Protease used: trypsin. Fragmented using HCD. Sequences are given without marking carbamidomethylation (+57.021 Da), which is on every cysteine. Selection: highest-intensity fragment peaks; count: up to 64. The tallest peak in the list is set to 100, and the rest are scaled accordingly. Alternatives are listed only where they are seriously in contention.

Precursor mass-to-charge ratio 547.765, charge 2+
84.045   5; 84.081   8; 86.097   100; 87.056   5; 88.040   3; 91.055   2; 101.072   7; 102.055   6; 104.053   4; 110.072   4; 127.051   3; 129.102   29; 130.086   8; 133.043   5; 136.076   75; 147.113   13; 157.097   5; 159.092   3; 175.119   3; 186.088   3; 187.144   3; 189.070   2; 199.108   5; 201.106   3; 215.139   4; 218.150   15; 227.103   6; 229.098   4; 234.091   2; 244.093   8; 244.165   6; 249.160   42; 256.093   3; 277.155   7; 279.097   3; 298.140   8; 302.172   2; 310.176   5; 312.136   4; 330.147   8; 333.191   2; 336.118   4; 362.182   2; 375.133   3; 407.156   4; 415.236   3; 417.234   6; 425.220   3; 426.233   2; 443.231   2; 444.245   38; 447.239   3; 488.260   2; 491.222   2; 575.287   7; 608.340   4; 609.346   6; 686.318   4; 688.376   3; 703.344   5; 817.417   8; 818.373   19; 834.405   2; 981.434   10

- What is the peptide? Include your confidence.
  IYDQMPEAK
Chance of being right: 0.99

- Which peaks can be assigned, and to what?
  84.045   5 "imm(E-H2O)"; 84.081   8 "imm(K-NH3)"; 86.097   100 "imm(L/I)"; 87.056   5 "none"; 88.040   3 "imm(D)"; 91.055   2 "none"; 101.072   7 "imm(Q)"; 102.055   6 "imm(E)"; 104.053   4 "imm(M)"; 110.072   4 "none"; 127.051   3 "none"; 129.102   29 "y(1)-H2O"; 130.086   8 "y(1)-NH3"; 133.043   5 "none"; 136.076   75 "imm(Y)"; 147.113   13 "y(1)"; 157.097   5 "none"; 159.092   3 "none"; 175.119   3 "none"; 186.088   3 "none"; 187.144   3 "none"; 189.070   2 "none"; 199.108   5 "internal PE-CO"; 201.106   3 "none"; 215.139   4 "none"; 218.150   15 "y(2)"; 227.103   6 "internal PE"; 229.098   4 "none"; 234.091   2 "none"; 244.093   8 "internal DQ"; 244.165   6 "none"; 249.160   42 "a(2)"; 256.093   3 "none"; 277.155   7 "b(2)"; 279.097   3 "internal YD"; 298.140   8 "internal PEA"; 302.172   2 "none"; 310.176   5 "none"; 312.136   4 "none"; 330.147   8 "none"; 333.191   2 "none"; 336.118   4 "none"; 362.182   2 "none"; 375.133   3 "internal DQM"; 407.156   4 "internal YDQ"; 415.236   3 "none"; 417.234   6 "none"; 425.220   3 "none"; 426.233   2 "y(4)-H2O"; 443.231   2 "none"; 444.245   38 "y(4)"; 447.239   3 "none"; 488.260   2 "none"; 491.222   2 "y(8)++"; 575.287   7 "y(5)"; 608.340   4 "none"; 609.346   6 "none"; 686.318   4 "y(6)-NH3"; 688.376   3 "none"; 703.344   5 "y(6)"; 817.417   8 "none"; 818.373   19 "y(7)"; 834.405   2 "none"; 981.434   10 "y(8)"

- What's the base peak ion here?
  The signal at m/z 86.097 corresponds to imm(L/I), namely the immonium ion of leucine or isoleucine.

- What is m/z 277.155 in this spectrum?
  The ion b(2) accounts for m/z 277.155: the first 2 residues (IY), charge 1+.

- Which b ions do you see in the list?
  b2.

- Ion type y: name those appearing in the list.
  y1, y2, y4, y5, y6, y7 and y8.